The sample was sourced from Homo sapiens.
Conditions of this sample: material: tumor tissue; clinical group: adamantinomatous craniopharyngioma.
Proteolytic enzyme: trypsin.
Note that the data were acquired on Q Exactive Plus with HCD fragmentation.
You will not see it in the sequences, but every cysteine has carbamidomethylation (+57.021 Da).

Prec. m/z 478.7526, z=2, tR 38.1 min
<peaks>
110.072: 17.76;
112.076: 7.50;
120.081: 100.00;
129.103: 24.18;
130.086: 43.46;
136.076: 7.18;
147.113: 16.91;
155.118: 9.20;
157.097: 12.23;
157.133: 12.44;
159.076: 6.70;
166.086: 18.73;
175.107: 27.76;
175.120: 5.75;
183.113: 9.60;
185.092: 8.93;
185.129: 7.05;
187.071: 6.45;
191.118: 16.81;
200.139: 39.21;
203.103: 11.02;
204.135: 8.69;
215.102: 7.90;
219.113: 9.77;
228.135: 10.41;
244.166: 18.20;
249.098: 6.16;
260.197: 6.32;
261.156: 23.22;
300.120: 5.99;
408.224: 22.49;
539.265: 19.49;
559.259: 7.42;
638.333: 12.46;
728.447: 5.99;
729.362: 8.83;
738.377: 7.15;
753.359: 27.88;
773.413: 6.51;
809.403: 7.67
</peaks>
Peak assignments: 166.086 y1 +F, 559.259 y5, 729.362 y7 +VA, 228.135 b2 +NL, 219.113 y2-H2O, 773.413 b8-H2O, 200.139 a2, 110.072 imm H, 120.081 imm F
Proposed peptides:
* NLVAHGQAF, probability 35%